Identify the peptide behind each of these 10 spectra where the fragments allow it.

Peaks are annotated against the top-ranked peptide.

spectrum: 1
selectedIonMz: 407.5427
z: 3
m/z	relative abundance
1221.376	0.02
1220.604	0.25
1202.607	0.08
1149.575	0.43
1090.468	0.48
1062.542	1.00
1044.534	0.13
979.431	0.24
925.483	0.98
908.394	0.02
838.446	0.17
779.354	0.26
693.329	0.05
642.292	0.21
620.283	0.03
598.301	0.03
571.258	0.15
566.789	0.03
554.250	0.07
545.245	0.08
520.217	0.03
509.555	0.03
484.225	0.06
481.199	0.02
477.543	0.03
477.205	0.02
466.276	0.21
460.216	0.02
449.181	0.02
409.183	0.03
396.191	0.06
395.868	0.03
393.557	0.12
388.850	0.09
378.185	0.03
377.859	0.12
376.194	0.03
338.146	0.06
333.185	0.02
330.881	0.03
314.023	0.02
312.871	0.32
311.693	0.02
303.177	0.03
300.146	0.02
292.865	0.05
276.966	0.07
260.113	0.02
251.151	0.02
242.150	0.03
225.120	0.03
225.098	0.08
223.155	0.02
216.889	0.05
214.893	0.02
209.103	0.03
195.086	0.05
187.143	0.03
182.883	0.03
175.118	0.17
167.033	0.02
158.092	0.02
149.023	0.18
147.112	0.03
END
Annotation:
175.118 → y1 +R
466.276 → y4 +PPP
311.693 → y5^2 +R
838.446 → y7 +SE
925.483 → y8 +S
1062.542 → y9 +H
1149.575 → y10 +S
158.092 → y1-NH3
303.177 → y5-NH3^2
1044.534 → y9-H2O
1220.604 → prec
225.098 → int(SH)
460.216 → int(SSER)
Possible identities:
* ASHSSERPPPR [almost certain]
Chemical formula: C50H81N19O17 | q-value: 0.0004 | Order taken from the database: S5-E6

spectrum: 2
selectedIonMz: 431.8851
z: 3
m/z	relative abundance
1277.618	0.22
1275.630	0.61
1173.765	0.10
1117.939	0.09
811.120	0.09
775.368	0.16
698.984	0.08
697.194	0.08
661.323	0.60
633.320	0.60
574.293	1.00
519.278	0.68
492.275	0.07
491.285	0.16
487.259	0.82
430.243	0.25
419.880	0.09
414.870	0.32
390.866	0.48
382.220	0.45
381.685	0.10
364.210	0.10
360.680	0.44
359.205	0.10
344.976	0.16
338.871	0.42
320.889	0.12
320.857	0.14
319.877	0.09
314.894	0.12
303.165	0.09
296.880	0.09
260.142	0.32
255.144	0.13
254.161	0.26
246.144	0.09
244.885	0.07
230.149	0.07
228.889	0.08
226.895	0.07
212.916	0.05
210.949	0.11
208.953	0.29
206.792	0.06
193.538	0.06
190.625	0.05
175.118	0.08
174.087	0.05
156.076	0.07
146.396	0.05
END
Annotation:
175.118 → y1 +R
359.205 → y3 +SP
430.243 → y4 +A
487.259 → y5 +G
574.293 → y6 +S
661.323 → y7 +S
775.368 → y8 +N
254.161 → b2 +RP
382.220 → b3 +Q
519.278 → b4 +H
260.142 → b4^2
633.320 → b5 +N
360.680 → b6^2 +S
255.144 → y2-NH3
364.210 → b3-H2O
491.285 → a4
Possible identities:
* RPQHNSSGASPR [almost certain]
Chemical formula: C51H84N22O18 | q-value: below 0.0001 | Order taken from the database: R1-P2, S10-P11

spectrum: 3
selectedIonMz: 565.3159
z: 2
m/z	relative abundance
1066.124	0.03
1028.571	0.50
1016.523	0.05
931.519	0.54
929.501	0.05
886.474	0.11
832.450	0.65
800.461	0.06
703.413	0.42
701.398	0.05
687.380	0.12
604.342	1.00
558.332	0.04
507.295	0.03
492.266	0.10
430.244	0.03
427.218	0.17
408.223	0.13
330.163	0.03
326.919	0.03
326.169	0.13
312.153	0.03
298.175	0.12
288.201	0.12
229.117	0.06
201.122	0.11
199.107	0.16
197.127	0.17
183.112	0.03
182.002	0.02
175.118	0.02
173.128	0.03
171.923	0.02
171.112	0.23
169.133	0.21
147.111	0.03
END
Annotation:
147.111 → y1 +K
408.223 → y4 +GGF
507.295 → y5 +V
604.342 → y6 +P
703.413 → y7 +V
832.450 → y8 +E
931.519 → y9 +V
1028.571 → y10 +P
199.107 → b2 +TP
298.175 → b3 +V
427.218 → b4 +E
171.112 → a2
169.133 → int(PV-CO)
197.127 → int(PV)
201.122 → int(VE-CO)
229.117 → int(VE)
326.169 → int(PVE)
Possible identities:
* TPVEVPVGGFK [almost certain]
Chemical formula: C53H84N12O15 | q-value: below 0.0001 | Order taken from the database: G8-F10

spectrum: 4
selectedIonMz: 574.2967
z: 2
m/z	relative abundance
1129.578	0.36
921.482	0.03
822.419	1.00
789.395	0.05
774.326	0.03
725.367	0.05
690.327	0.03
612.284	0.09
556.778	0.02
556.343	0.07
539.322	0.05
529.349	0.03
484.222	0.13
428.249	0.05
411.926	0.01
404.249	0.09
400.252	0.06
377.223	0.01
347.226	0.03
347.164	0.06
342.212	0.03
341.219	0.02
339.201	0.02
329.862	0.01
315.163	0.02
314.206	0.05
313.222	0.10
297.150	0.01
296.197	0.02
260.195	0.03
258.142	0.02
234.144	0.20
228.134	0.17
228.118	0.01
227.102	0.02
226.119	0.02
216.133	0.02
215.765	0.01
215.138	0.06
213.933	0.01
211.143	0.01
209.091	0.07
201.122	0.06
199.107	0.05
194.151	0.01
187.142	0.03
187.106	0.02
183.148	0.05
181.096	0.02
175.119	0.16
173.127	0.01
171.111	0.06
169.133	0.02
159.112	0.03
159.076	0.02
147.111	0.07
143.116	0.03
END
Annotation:
175.119 → y1 +R
347.164 → y3 +GD
484.222 → y4 +H
612.284 → y5 +Q
725.367 → y6 +L
822.419 → y7 +P
921.482 → y8 +V
227.102 → b2 +EP
209.091 → b2-H2O
199.107 → a2
183.148 → int(PL-CO)
211.143 → int(PL)
339.201 → int(PLQ)
Possible identities:
* EPVPLQHGDR [almost certain]
Chemical formula: C49H78N16O16 | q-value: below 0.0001 | Order taken from the database: E1-P2, G8-D9

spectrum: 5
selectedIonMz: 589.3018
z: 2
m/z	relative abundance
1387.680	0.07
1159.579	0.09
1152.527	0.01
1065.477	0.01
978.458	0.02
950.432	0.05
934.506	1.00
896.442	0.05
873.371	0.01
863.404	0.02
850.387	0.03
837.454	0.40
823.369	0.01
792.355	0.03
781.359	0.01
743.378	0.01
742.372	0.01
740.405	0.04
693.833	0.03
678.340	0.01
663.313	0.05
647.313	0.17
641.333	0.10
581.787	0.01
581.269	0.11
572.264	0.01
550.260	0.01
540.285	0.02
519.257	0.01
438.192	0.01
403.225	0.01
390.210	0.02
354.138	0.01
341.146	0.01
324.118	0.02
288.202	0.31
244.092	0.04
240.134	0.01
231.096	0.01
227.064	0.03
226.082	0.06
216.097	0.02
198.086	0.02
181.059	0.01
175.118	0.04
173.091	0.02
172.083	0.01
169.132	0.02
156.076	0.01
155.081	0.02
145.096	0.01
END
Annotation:
175.118 → y1 +R
288.202 → y2 +L
403.225 → y3 +D
540.285 → y4 +H
641.333 → y5 +T
740.405 → y6 +V
837.454 → y7 +P
934.506 → y8 +P
244.092 → b2 +QD
341.146 → b3 +P
438.192 → b4 +P
226.082 → b2-H2O
227.064 → b2-NH3
324.118 → b3-NH3
519.257 → b5-H2O
873.371 → b8-NH3
216.097 → a2
354.138 → int(THD)
550.260 → int(PVTHD)
647.313 → int(PPVTHD)
Possible identities:
* QDPPVTHDLR [almost certain]
Chemical formula: C50H80N16O17 | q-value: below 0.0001 | Order taken from the database: Q1-D2

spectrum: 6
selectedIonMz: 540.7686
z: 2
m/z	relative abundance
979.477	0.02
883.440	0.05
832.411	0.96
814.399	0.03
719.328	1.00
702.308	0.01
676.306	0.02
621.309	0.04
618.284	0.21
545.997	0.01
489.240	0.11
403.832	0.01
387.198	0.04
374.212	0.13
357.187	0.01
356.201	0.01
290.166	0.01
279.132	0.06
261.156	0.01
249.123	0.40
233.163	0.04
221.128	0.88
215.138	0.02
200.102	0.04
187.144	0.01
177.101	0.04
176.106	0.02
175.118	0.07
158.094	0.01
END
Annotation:
676.306 → y6
832.411 → y7 +R
979.477 → y8 +F
249.123 → b2 +TF
814.399 → y7-H2O
221.128 → a2
Possible identities:
* TFRLDEDGK [more likely than not]

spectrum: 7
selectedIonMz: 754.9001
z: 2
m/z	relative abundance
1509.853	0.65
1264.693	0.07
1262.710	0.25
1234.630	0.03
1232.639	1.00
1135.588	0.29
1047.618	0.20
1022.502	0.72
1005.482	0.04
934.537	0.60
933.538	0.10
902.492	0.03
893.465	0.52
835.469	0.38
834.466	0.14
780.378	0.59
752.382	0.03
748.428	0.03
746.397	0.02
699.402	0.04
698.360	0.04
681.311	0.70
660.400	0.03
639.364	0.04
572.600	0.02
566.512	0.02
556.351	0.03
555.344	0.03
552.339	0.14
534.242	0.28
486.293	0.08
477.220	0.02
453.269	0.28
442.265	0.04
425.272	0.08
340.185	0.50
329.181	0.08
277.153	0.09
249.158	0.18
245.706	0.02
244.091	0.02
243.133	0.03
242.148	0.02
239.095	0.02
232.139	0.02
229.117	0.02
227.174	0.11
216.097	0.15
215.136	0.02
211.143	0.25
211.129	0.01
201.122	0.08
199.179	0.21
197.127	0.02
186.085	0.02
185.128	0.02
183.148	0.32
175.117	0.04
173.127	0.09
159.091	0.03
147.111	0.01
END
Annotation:
175.117 → y1 +R
232.139 → y2 +G
477.220 → y4 +MN
534.242 → y5 +G
681.311 → y6 +F
780.378 → y7 +V
893.465 → y8 +I
1022.502 → y9 +E
1135.588 → y10 +L
1232.639 → y11 +P
698.360 → y12^2 +Y
277.153 → b2 +LY
1005.482 → y9-NH3
249.158 → a2
183.148 → int(PL-CO)
211.143 → int(PL)
215.136 → int(LE-CO)
243.133 → int(LE)
340.185 → int(PLE)
453.269 → int(PLEI)
552.339 → int(PLEIV)
699.402 → int(PLEIVF)
Possible identities:
* LYPLEIVFGMNGR [almost certain]
Chemical formula: C70H109N17O18S | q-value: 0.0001 | Order taken from the database: M10-N11

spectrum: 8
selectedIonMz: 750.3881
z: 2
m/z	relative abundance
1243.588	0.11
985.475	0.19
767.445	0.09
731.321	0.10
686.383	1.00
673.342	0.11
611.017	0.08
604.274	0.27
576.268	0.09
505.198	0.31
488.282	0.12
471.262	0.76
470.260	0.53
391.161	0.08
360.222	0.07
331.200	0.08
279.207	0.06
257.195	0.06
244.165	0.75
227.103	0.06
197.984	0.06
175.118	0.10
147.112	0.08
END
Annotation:
147.112 → y1 +K
244.165 → y2 +P
331.200 → y3 +S
673.342 → y6 +NDI
1243.588 → y11
257.195 → b2 +KK
Possible identities:
* KKEEPSQNDISPK [highly likely]
Chemical formula: C63H106N18O24 | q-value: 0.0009 | Order taken from the database: E3-Q7, N8-I10

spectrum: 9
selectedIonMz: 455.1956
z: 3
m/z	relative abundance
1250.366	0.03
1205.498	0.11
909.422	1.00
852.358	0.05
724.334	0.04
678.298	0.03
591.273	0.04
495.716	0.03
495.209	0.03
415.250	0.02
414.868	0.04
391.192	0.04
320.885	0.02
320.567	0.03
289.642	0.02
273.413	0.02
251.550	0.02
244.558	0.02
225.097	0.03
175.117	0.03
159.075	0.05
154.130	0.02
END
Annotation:
175.117 → y1 +R
391.192 → y3 +SE
591.273 → y5 +AE
678.298 → y6 +S
852.358 → y8 +SS
495.209 → y9^2 +H
1205.498 → y11 +SE
159.075 → b2 +SA
495.716 → y9^2 isotope
Possible identities:
* SASEHSSSAESER [almost certain]
Chemical formula: C51H82N18O26 | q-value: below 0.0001 | Order taken from the database: S1-A2, S3-E4, A9-E10, S11-E12

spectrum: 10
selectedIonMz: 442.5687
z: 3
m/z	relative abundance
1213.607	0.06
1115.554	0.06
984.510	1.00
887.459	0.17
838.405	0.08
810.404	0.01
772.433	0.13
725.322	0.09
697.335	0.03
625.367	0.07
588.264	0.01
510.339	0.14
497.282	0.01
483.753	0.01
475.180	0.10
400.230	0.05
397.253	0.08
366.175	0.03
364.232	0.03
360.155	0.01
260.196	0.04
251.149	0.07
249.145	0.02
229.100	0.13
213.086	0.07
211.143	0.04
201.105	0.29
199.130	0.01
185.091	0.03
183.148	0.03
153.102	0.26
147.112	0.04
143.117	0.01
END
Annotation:
147.112 → y1 +K
260.196 → y2 +L
397.253 → y3 +H
199.130 → y3^2
510.339 → y4 +L
625.367 → y5 +D
772.433 → y6 +F
887.459 → y7 +D
984.510 → y8 +P
1115.554 → y9 +M
211.143 → b2 +IP
483.753 → y8-H2O^2
183.148 → a2
185.091 → int(PD-CO)
201.105 → int(PM-CO)
213.086 → int(PD)
229.100 → int(PM)
251.149 → int(LH)
360.155 → int(PDF)
364.232 → int(LHL)
366.175 → int(DLH)
475.180 → int(PDFD)
588.264 → int(PDFDL)
725.322 → int(PDFDLH)
Possible identities:
* IPMPDFDLHLK [almost certain]
Chemical formula: C62H96N14O16S | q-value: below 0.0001 | Order taken from the database: I1-P2

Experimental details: Sample organism: Homo sapiens. The study develops a BioID proximity-labelling design for endogenous p53 in which a T2A-BirA* module is knocked into the TP53 locus and a base editor converts T2A cleavage into a p53-BirA* fusion, giving isogenic control and bait populations. Endogenous-design samples are compared with forced overexpression of p53-BirA* and parental controls by label-free quantification after doxorubicin treatment, in biological triplicate. enzyme=trypsin. Run on Q Exactive. Fragments with a clear isotope pattern were recalculated as singly charged ions.